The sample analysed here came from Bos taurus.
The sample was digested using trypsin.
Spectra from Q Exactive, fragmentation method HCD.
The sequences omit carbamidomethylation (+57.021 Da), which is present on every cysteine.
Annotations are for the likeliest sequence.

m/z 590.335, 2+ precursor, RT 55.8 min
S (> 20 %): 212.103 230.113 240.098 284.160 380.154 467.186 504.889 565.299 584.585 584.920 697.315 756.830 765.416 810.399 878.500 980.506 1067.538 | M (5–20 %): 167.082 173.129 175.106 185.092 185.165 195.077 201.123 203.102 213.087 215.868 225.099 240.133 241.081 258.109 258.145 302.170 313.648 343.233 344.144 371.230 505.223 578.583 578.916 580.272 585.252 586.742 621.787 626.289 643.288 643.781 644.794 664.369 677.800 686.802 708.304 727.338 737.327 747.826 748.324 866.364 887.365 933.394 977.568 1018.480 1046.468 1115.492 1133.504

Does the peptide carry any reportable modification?
No reportable modification.

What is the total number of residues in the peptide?
Its length is 11 residues.

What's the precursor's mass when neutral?
The value is 1178.655 Da, the product of (m/z − 1.00728) and 2.

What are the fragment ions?
ion	m/z
a2	175.11
b2-H2O	185.09
b2	203.10
b3-H2O	284.16
b3	302.17
y5	565.30
y6	664.37
y7	765.42
y8	878.50
y9	977.57

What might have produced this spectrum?
TTVITVPTGYK, probability 99%
Another precursor seems to contribute: ISGLIYEETR [z=2] - b2 201.12, b3 258.15, b4 371.23, y5 697.32, y6 810.40, y8 980.51, y9 1067.54